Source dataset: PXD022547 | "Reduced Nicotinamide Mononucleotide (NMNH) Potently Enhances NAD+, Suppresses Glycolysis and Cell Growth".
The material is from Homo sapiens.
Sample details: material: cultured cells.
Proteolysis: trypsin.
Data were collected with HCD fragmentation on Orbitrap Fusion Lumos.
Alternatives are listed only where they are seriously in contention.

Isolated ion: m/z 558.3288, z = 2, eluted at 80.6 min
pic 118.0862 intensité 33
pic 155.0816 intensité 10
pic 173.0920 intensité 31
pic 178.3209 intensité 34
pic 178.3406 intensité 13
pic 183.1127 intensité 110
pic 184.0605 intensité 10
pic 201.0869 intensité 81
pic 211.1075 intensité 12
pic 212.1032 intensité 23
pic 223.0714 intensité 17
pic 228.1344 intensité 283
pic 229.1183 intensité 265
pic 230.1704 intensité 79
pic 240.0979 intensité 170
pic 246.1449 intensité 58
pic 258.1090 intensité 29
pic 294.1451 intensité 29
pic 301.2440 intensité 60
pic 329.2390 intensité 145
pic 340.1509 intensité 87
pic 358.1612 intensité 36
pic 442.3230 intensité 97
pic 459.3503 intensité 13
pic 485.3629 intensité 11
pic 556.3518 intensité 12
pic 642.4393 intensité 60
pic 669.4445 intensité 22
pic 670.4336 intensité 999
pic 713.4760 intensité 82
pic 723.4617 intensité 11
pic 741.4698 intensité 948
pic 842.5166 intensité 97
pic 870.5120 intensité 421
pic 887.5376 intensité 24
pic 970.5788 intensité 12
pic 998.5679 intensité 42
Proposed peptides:
#1 [+229.1629]-VLDLAEQV | 0.99
Elemental formula: C47[13C]4H87N10[15N]O16; Calculated mass: 1114.6437 Da; Precursor error: -0.6 ppm; Explained intensity: 90%; Cleavages seen: 6 of 7; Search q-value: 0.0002; Organism: Homo sapiens; Order not shown by the fragments: D3-L4
Fragment matches:
pic 118.0862 intensité 33 "y1"
pic 155.0816 intensité 10 "n/a"
pic 173.0920 intensité 31 "internal-AE-CO"
pic 178.3209 intensité 34 "n/a"
pic 178.3406 intensité 13 "n/a"
pic 183.1127 intensité 110 "n/a"
pic 184.0605 intensité 10 "n/a"
pic 201.0869 intensité 81 "internal-AE"
pic 211.1075 intensité 12 "n/a"
pic 212.1032 intensité 23 "n/a"
pic 223.0714 intensité 17 "n/a"
pic 228.1344 intensité 283 "y2-H2O"
pic 229.1183 intensité 265 "y2-NH3"
pic 230.1704 intensité 79 "cleaved tag"
pic 240.0979 intensité 170 "internal-EQ-H2O"
pic 246.1449 intensité 58 "y2"
pic 258.1090 intensité 29 "internal-EQ"
pic 294.1451 intensité 29 "n/a"
pic 301.2440 intensité 60 "a1"
pic 329.2390 intensité 145 "b1"
pic 340.1509 intensité 87 "n/a"
pic 358.1612 intensité 36 "y3-NH3"
pic 442.3230 intensité 97 "b2"
pic 459.3503 intensité 13 "n/a"
pic 485.3629 intensité 11 "n/a"
pic 556.3518 intensité 12 "n/a"
pic 642.4393 intensité 60 "a4"
pic 669.4445 intensité 22 "n/a"
pic 670.4336 intensité 999 "b4"
pic 713.4760 intensité 82 "a5"
pic 723.4617 intensité 11 "b5-H2O"
pic 741.4698 intensité 948 "b5"
pic 842.5166 intensité 97 "a6"
pic 870.5120 intensité 421 "b6"
pic 887.5376 intensité 24 "n/a"
pic 970.5788 intensité 12 "a7"
pic 998.5679 intensité 42 "b7"